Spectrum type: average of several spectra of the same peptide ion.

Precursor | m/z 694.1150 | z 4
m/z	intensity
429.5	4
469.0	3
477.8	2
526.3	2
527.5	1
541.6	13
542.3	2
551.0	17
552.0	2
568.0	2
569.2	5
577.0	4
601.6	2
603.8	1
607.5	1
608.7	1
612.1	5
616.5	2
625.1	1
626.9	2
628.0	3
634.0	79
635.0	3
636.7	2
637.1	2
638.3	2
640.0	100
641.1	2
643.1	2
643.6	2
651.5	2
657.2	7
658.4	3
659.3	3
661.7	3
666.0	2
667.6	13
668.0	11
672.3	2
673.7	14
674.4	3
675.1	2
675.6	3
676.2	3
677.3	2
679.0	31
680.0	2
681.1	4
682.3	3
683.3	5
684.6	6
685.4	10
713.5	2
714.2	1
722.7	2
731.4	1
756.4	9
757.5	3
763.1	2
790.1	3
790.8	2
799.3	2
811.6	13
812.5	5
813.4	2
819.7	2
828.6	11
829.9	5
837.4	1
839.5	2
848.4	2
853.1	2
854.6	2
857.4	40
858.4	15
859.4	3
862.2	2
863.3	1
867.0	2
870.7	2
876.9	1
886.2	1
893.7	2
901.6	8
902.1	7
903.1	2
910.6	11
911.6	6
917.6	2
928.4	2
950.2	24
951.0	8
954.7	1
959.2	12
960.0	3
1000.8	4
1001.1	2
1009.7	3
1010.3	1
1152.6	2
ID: KAGWTIVTPPTPVIPDDHPLWMSSK
Match confidence: 99%
Elemental formula: C129H197N31O35S; Calculated monoisotopic mass: 2772.4309 Da; Matched intensity: 46%; Bond coverage: 6 of 24; Protein match: Glycine amidinotransferase, mitochondrial (Gatm, P50442); Residues: 332-356; Stretches of unproven order: K1-V7, P10-T11, P12-D16, D17-H18, P19-K25
Peak assignments: y(17)+++ at 640.0; b(8) at 857.4; y(17)-H2O++ at 950.2; y(9)++ at 551.0; b(8) M+1 at 858.4; y(18)+++ at 673.7; y(18)-H2O+++ or y(18)-NH3+++ at 667.6; y(14)+++ at 541.6; y(14)++ at 811.6; y(17)++ at 959.2; b(16)-H2O++ at 828.6; y(16)++ at 910.6; b(7) at 756.4; b(7) M+1 at 757.5; b(11) at 1152.6; y(7) at 848.4

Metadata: The sample comes from Rattus norvegicus. Fragmentation technique: CID. MS2 resolution: low (0.5 m/z tolerance).